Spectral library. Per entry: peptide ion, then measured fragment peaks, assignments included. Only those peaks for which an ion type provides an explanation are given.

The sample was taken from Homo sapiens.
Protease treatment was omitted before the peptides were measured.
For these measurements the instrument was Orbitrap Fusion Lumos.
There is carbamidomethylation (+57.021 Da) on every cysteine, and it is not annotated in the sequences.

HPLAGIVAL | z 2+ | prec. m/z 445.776
589.3438 [999] [b(6)+]
688.4119 [720] [b(7)+]
203.1387 [436] [y(2)+]
132.1018 [410] [y(1)+]
670.4059 [257] [b(7)-H2O+]
759.4487 [238] [b(8)+]
235.1184 [171] [b(2)+]
476.2607 [169] [b(5)+]
330.1912 [145] [b(3)-H2O+]
660.4214 [117] [a(7)+]
571.3345 [113] [b(6)-H2O+]
348.2033 [94] [b(3)+]
Match probability: 99%

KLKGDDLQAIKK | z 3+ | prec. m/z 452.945
129.1021 [999] [y(1)-H2O+]
1356.8162 [766] [parent+]
459.3279 [519] [y(4)+]
657.3581 [431] [b(6)+]
770.4437 [400] [b(7)+]
1228.7234 [365] [y(11)+]
742.4427 [339] [a(7)+]
1115.6400 [337] [y(10)+]
570.3607 [291] [y(5)-NH3+]
587.3871 [267] [y(5)+]
640.3322 [256] [b(6)-NH3+]
987.5453 [224] [y(9)+]
275.2074 [185] [y(2)+]
147.1127 [171] [y(1)+]
898.4986 [132] [b(8)+]
130.0862 [117] [y(1)-NH3+]
242.1855 [109] [b(2)+]
388.2912 [108] [y(3)+]
285.6833 [97] [y(5)-NH3++]
101.0710 [81] [immonium Q]
969.5331 [79] [b(9)+]
257.1963 [74] [y(2)-H2O+]
350.7390 [72] [y(6)++]
1098.6155 [66] [y(10)-NH3+]
970.5244 [56] [y(9)-NH3+]
1082.6191 [52] [b(10)+]
494.2768 [52] [y(9)++]
700.4714 [49] [y(6)+]
441.2390 [49] [b(8)-NH3++]
753.4192 [46] [b(7)-NH3+]
377.2113 [45] [b(7)-NH3++]
263.1538 [42] [b(5)-NH3++]
242.1490 [42] [internal LQ]
542.3297 [40] [b(5)+]
416.1770 [38] [internal KGDD]
294.1965 [37] [y(5)++]
200.1026 [37] [internal QA]
370.2794 [36] [b(3)+]
606.3558 [35] [y(11)-NH3++]
Match probability: 99%

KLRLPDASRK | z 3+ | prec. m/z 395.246
1055.6292 [999] [y(9)+]
1038.6051 [342] [y(9)-NH3+]
942.5466 [123] [y(8)+]
461.2822 [119] [y(4)+]
129.1021 [108] [y(1)-H2O+]
1183.7271 [102] [parent+]
673.3610 [47] [y(6)+]
576.3099 [41] [y(5)+]
519.3121 [39] [b(9)++]
353.7152 [24] [b(6)-NH3++]
786.4450 [23] [y(7)+]
494.3440 [22] [b(4)-NH3+]
706.4229 [20] [b(6)-NH3+]
130.0858 [16] [y(1)-NH3+]
147.1121 [14] [y(1)+]
337.1835 [13] [y(6)++]
389.2391 [13] [parent-H2O+++]
362.2276 [12] [b(6)++]
247.6753 [11] [b(4)-NH3++]
463.2636 [11] [y(8)-NH3++]
191.1338 [11] [b(3)-NH3++]
Match probability: 99%